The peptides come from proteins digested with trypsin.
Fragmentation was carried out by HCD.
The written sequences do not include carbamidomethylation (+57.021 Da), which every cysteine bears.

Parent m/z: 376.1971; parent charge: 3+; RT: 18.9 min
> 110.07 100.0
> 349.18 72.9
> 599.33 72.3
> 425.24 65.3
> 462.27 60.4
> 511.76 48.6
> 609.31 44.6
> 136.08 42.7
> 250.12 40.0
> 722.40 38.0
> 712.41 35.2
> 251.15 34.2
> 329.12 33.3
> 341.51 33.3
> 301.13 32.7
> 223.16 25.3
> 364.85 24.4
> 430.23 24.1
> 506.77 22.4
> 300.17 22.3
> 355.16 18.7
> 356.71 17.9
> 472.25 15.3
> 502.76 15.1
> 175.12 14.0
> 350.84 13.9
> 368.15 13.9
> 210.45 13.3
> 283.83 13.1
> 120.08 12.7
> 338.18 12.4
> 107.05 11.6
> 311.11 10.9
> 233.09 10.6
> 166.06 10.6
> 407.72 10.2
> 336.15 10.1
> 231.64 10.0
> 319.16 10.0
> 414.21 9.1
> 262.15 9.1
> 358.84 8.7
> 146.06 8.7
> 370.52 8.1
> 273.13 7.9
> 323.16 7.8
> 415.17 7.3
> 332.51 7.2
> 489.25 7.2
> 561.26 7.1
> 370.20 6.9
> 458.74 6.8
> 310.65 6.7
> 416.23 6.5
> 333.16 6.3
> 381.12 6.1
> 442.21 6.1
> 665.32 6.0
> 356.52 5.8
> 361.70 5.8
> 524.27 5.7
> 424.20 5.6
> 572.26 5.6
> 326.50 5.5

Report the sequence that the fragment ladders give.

The precursor has m/z 376.1971 and charge 3+, which gives a neutral mass of 1125.569 Da.

y series, C-terminal end first, starting from the mass of water plus a proton (19.018):
y1 175.12: +156.10 = R
y2 262.15: +87.03 = S
y3 349.18: +87.03 = S
y4 462.27: +113.09 = L/I
y5 599.33: +137.06 = H
y6 712.41: +113.08 = L/I
Going from the last y ion to the whole peptide (MH+): 414.17 = an unassigned stretch

b series, N-terminal residue first, counted from a proton (1.007):
b(n) 415.17: +414.16 = an unassigned stretch
b(n) 665.32: +250.15 = perhaps H + L/I (order unknown)

Sequence with mass gaps: <gap 414.16>LHLSSR. L = Leu or Ile.

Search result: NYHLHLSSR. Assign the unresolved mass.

NYH accounts for the 414.16 gap (calc. 414.165).
Whole peptide: calculated 1125.568 Da, measured 1125.569.

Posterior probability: 99%
Assigned peaks:
110.07 → imm(H)
136.08 → imm(Y)
175.12 → y1
223.16 → internal-HL-CO
231.64 → y4^2
250.12 → a2
251.15 → internal-HL
262.15 → y2
273.13 → internal-YH-CO
283.83 → y7^3
300.17 → y5^2
301.13 → internal-YH
333.16 → b5^2
338.18 → y8^3
349.18 → y3
356.71 → y6^2
370.52 → prec-NH3^3
414.21 → internal-YHL
415.17 → b3
416.23 → y7-H2O^2
425.24 → y7^2
462.27 → y4
506.77 → y8^2
599.33 → y5
665.32 → b5
712.41 → y6